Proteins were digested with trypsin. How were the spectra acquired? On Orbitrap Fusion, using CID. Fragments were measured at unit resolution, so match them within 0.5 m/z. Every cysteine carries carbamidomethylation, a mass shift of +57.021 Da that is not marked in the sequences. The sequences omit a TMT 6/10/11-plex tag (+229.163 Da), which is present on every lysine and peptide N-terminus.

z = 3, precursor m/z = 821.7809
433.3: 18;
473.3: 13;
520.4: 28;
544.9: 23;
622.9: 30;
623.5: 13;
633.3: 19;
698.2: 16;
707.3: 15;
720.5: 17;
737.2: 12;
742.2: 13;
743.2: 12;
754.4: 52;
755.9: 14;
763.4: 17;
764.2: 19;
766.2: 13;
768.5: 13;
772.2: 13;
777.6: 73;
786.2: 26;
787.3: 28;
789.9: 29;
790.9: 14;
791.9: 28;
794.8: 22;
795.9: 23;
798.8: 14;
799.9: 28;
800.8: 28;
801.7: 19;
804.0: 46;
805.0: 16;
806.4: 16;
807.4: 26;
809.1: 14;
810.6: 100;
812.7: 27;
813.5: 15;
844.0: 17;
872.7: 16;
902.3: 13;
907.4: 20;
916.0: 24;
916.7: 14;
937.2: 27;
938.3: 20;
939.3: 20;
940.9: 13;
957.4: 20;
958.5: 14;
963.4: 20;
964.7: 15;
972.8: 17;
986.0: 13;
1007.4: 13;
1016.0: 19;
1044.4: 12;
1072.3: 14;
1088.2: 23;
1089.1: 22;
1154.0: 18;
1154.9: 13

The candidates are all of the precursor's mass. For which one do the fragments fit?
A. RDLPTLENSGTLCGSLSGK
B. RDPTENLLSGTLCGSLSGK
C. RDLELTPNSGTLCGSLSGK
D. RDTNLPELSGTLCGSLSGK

RDLELTPNSGTLCGSLSGK (C). The counts of b and y ions that match are 15 for A, 14 for B, 18 for C and 14 for D.

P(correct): 99%
Annotated peaks: 433.3: y(2), 473.3: a(2), 520.4: y(3), 633.3: y(4), 707.3: b(11)^2+, 720.5: y(5), 754.4: y(13)^2+, 777.6: y(6), 804.0: y(14)^2+, 844.0: b(13)^2+, 872.7: b(14)^2+, 916.0: b(15)^2+, 957.4: b(6), 958.5: b(6) M+1, 1016.0: b(17)^2+